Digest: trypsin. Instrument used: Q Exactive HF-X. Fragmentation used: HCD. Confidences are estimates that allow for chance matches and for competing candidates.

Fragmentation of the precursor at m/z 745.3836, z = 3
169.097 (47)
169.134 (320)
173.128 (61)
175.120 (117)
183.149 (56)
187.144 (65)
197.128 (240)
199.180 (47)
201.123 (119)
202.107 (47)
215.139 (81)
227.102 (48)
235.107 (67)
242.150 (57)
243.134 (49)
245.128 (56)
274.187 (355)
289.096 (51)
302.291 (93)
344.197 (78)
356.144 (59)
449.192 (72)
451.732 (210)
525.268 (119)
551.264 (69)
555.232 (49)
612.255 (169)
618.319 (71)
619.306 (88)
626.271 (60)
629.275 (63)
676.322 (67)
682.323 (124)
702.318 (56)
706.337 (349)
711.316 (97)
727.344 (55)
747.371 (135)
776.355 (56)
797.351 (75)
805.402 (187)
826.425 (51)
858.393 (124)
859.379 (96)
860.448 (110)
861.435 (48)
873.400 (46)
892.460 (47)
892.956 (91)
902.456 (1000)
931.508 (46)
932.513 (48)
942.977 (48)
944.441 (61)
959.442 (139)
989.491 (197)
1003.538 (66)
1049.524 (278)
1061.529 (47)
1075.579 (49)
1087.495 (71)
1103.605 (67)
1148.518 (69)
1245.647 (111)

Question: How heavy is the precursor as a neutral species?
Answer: It comes to 2233.129 Da, via (m/z − 1.00728) × 3.

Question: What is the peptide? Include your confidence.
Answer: YAAQLEALEPVFPVSETDVR (near certain, 99%)

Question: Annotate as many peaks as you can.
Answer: internal PV-CO at 169.13; y1+ at 175.12; internal PV at 197.13; internal LE-CO at 215.14; internal EP at 227.10; b2+ at 235.11; internal QL at 242.15; internal LE at 243.13; internal FP at 245.13; y2+ at 274.19; internal PVF at 344.20; y8++ at 451.73; y9++ at 525.27; y5+ at 619.31; internal PVSETD at 629.28; b6+ at 676.32; y6+ at 706.34; b7+ at 747.37; y7+ at 805.40; b8+ at 860.45; y16-NH3++ at 892.46; y16-NH3++ M+1 at 892.96; y8+ at 902.46; b9+ at 989.49; y9+ at 1049.52; y11+ at 1245.65

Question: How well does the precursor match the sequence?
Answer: We calculate m/z 745.3828, so the error is +1.0 ppm.

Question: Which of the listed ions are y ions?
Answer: y1, y2, y5, y6, y7, y8, y9 and y11.

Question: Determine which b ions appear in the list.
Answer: b2, b6, b7, b8 and b9.

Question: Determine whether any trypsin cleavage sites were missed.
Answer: No, none.